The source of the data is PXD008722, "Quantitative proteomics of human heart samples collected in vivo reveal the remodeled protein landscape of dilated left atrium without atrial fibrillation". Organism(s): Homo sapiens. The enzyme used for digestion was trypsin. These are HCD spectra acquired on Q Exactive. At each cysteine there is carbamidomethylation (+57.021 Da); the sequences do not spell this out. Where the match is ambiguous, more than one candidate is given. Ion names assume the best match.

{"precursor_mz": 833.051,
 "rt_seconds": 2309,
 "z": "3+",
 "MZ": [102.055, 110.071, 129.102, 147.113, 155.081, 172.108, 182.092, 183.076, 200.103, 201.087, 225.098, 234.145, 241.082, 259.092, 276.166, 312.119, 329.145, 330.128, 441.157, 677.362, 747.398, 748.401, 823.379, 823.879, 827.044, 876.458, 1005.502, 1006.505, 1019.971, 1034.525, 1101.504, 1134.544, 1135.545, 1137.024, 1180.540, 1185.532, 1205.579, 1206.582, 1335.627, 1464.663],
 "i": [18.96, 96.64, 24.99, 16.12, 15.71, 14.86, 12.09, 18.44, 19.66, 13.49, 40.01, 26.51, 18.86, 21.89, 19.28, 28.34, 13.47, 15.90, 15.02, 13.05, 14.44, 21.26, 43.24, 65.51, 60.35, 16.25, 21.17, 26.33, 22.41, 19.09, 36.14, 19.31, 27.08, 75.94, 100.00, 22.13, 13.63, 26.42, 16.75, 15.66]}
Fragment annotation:
| m/z | ion |
|---|---|
| 276.166 | y2 |
| 1034.525 | y9 |
| 1019.971 | y17^2 |
| 1101.504 | y18^2 |
| 1137.024 | y19^2 |
| 1180.540 | y20^2 |
| 225.098 | b2 |
| 827.044 | p-H2O^3 |
| 102.055 | imm(E) |
| 110.071 | imm(H) |
Peptide matches:
- HSAYSYCGR(+14.02)GFYPQYGALETR | 35%